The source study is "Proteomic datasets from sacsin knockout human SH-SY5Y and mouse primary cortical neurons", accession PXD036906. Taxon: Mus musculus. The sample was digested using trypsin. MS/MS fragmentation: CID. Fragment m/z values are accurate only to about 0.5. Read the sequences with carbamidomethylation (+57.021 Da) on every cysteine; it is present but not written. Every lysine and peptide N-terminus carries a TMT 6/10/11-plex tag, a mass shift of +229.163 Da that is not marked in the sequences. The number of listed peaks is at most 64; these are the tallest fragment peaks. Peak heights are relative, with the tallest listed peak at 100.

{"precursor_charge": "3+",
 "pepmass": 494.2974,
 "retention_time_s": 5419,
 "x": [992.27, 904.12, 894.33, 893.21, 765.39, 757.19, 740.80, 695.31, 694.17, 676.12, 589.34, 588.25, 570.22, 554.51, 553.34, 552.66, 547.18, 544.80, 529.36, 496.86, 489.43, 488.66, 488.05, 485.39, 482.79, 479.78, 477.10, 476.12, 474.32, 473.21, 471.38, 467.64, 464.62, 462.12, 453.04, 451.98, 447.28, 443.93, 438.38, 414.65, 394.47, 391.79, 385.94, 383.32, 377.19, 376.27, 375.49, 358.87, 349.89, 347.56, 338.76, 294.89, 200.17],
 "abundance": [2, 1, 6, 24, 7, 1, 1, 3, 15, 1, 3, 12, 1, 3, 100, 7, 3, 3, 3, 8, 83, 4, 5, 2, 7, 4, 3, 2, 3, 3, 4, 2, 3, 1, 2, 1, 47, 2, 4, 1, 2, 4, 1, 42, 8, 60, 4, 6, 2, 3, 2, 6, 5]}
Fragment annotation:
376.27: y1
489.43: y2
588.25: y3
358.87: y4++
394.47: y5++
547.18: b3
694.17: b4
347.56: b4++
765.39: b5
383.32: b5++
893.21: b6
447.28: b6++
496.86: b7++
553.34: b8++
377.19: y1 isotope
589.34: y3 isotope
695.31: b4 isotope
894.33: b6 isotope
Candidate peptides:
* DTTFAQVLK: 99%
Modifications: only the fixed ones
Elemental formula: C62[13C]8H115N13[15N]2O19
Calculated monoisotopic mass: 1479.8703 Da
Error: +0.1 ppm
Matched intensity: 82%
Cleavages seen: 6 of 8
Organism: Mus musculus
Observed mass: 1479.870 Da
Order taken from the database: D1-T3